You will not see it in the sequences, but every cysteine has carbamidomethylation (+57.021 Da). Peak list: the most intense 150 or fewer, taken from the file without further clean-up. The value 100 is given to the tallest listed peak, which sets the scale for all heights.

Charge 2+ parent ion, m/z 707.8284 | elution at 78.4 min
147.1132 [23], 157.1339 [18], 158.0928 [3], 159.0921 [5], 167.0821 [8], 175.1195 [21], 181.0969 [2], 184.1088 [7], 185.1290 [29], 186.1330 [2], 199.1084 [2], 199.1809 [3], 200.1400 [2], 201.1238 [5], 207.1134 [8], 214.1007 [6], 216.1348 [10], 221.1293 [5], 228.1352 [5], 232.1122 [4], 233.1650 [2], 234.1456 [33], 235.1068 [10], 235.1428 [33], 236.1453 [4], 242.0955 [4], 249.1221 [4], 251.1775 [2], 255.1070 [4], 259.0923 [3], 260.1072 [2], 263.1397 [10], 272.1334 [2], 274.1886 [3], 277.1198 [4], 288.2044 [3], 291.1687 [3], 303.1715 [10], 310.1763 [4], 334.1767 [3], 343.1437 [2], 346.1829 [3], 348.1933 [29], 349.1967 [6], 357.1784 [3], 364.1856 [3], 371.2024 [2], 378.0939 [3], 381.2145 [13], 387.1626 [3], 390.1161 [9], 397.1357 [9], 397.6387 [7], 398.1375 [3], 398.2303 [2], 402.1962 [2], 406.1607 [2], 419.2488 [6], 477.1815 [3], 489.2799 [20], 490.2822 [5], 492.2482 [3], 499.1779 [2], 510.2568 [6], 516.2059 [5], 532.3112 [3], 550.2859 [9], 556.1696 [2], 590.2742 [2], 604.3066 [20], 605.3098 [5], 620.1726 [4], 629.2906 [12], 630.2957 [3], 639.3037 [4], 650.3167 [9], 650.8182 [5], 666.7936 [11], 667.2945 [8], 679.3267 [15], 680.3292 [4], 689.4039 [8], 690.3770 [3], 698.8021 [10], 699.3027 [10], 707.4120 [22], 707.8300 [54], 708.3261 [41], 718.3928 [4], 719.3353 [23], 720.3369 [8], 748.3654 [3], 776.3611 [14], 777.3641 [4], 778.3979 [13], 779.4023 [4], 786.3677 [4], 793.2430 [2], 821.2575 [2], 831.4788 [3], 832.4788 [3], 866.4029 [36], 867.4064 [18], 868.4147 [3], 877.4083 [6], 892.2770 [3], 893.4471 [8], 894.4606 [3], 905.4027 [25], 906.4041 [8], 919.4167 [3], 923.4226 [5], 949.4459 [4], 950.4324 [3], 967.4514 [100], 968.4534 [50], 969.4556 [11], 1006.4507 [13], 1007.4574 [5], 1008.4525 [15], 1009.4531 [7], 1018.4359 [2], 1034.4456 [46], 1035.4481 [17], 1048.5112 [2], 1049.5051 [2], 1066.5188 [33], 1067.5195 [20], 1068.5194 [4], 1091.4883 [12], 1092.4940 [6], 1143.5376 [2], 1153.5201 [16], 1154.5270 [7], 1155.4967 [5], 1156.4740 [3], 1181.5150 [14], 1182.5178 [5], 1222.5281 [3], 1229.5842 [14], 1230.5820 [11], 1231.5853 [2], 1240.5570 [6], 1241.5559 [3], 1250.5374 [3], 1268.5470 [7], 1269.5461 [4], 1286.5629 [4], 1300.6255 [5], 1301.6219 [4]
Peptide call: DRDELFEEFSK (99%)
Modifications: none
Chemical formula: C62H91N15O23
Calculated monoisotopic mass: 1413.6412 Da
Precursor error: +0.7 ppm
Bonds covered: 10 of 10
Neutral mass: 1413.642 Da
Matched peaks: 147.1132 (y1) | 216.1348 (y2-H2O) | 234.1456 (y2) | 255.1070 (b2-NH3) | 272.1334 (b2) | 364.1856 (y3-NH3) | 381.2145 (y3) | 387.1626 (b3) | 406.1607 (int. FEE) | 492.2482 (y4-H2O) | 499.1779 (b4-NH3) | 510.2568 (y4) | 516.2059 (b4) | 629.2906 (b5) | 630.2957 (b5 M+1) | 639.3037 (y5) | 650.3167 (y10++) | 650.8182 (y10++ M+1) | 707.8300 (precursor++) | 708.3261 (precursor++ M+1) | 748.3654 (a6) | 776.3611 (b6) | 777.3641 (b6 M+1) | 786.3677 (y6) | 877.4083 (a7) | 905.4027 (b7) | 906.4041 (b7 M+1) | 1006.4507 (a8) | 1007.4574 (a8 M+1) | 1034.4456 (b8) | 1035.4481 (b8 M+1) | 1153.5201 (a9) | 1154.5270 (a9 M+1) | 1181.5150 (b9) | 1182.5178 (b9 M+1) | 1240.5570 (a10) | 1241.5559 (a10 M+1) | 1250.5374 (b10-H2O) | 1268.5470 (b10) | 1269.5461 (b10 M+1)
Probable second peptide in the scan: LAYVTFDDTNVR (2+, m/z 707.35): 175.1195 (y1) | 185.1290 (b2) | 274.1886 (y2) | 348.1933 (b3) | 489.2799 (y4) | 604.3066 (y5) | 719.3353 (y6) | 866.4029 (y7) | 967.4514 (y8) | 1066.5188 (y9) | 1229.5842 (y10) | 1300.6255 (y11)

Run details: organism=Bombyx mori. The sample: material: whole animal; time: pupa, day 3 post-pupation; stage: pupa. Peptides were generated by digestion with trypsin. Measured on Orbitrap Exploris 480 (HCD).